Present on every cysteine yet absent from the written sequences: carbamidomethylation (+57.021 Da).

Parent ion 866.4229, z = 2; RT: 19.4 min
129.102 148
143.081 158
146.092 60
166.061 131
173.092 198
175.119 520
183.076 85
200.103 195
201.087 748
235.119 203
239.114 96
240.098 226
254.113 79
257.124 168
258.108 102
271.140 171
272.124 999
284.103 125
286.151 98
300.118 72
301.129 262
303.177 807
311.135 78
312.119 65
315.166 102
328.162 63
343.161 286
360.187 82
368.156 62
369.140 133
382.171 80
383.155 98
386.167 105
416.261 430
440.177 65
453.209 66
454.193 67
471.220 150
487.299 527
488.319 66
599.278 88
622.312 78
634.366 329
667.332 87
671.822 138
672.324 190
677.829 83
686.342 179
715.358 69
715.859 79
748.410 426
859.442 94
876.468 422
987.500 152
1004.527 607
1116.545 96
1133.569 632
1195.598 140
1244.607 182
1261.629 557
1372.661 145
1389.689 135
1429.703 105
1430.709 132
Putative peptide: AEAAQQEQQNFAIQR
Confidence in the match: 0.99
Monoisotopic mass: 1730.8336 Da; Precursor error: -1.4 ppm; Matched intensity: 79%; Bond coverage: 13 of 14; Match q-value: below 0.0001; Protein: Protein-export protein SecB (secB, B6EN68); Position in protein: 2-16; Precursor neutral mass: 1730.831 Da
Identified fragments:
- y1, 175.119
- y2, 303.177
- y3, 416.261
- y4, 487.299
- y5, 634.366
- y6, 748.410
- y7, 876.468
- y8, 1004.527
- y9, 1133.569
- y10, 1261.629
- y11, 1389.689
- b2, 201.087
- b3, 272.124
- b4, 343.161
- b5, 471.220
- b6, 599.278
- y2-NH3, 286.151
- y7-NH3, 859.442
- y8-NH3, 987.500
- y9-NH3, 1116.545
- y10-NH3, 1244.607
- y10-H2O^2+, 622.312
- y11-NH3, 1372.661
- y11-H2O^2+, 686.342
- b2-H2O, 183.076
- b3-H2O, 254.113
- b5-H2O, 453.209
- b5-NH3, 454.193
- a2, 173.092
- a4, 315.166
- int(AA), 143.081
- int(AQ), 200.103
- int(QE-H2O), 240.098
- int(QQ), 257.124
- int(QE), 258.108
- int(AAQ), 271.140
- int(AQQ), 328.162
- int(QQE-H2O), 368.156
- int(QQE), 386.167

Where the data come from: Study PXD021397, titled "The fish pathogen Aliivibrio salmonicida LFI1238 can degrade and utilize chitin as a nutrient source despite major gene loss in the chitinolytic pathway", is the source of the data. Derived from Aliivibrio salmonicida LFI1238. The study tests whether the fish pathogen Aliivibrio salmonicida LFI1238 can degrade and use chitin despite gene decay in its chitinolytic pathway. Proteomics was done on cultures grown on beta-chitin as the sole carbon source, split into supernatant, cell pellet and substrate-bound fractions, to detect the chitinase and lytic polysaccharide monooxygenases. Sample conditions: strain: LFI1238; medium: minimal medium with 1% beta-chitin as sole carbon source; time: mid-exponential phase. The digesting enzyme was trypsin. Instrument = Q Exactive; fragmentation = HCD.